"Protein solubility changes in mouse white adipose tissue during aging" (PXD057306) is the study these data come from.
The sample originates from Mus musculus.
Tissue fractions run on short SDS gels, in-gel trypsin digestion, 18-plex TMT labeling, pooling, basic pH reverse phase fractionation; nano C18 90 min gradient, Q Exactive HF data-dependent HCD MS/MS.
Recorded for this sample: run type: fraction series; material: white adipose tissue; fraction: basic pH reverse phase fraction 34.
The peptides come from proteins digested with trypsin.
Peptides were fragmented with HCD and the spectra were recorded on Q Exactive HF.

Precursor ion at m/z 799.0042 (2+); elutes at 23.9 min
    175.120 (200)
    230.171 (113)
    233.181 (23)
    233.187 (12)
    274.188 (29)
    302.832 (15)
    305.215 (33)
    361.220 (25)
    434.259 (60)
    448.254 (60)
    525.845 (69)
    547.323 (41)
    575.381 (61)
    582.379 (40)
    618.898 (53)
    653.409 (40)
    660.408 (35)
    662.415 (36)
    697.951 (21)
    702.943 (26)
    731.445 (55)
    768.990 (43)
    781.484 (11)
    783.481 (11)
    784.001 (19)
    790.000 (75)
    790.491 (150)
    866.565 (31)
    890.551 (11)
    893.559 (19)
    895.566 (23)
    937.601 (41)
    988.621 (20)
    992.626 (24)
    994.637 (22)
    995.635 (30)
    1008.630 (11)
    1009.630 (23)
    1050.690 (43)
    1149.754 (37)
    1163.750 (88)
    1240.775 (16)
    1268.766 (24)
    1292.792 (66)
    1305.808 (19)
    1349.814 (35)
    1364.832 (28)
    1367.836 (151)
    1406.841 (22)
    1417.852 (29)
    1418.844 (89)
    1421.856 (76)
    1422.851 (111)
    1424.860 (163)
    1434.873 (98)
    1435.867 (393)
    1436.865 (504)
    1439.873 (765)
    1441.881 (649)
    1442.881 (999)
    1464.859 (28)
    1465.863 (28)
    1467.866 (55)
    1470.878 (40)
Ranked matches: {"(+304.21)-EK(+304.21)ALVSSVR": "confident, 99%"}
PTMs: a TMTpro tag on the N-terminus and a TMTpro tag on K2
Monoisotopic mass: 1595.9856 Da
Mass error: +5.2 ppm
Share of listed intensity explained: 22%
Bond coverage: 8 of 8
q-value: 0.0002
Source protein: Albumin (Alb, P07724)
Position in protein: 211-219
Stretches of unproven order: none
Peak assignments: 175.120 [y1], 274.188 [y2], 305.215 [whole tag], 361.220 [y3], 434.259 [b1], 448.254 [y4], 525.845 [b4^2+], 547.323 [y5], 575.381 [b5^2+], 582.379 [y8^2+], 618.898 [b6^2+], 653.409 [b7-H2O^2+], 660.408 [y6], 662.415 [b7^2+], 702.943 [b8-H2O^2+], 731.445 [y7], 790.000 [p-H2O^2+], 790.491 [p-NH3^2+], 866.565 [b2], 937.601 [b3], 1050.690 [b4], 1149.754 [b5], 1163.750 [y8], 1305.808 [b7-H2O]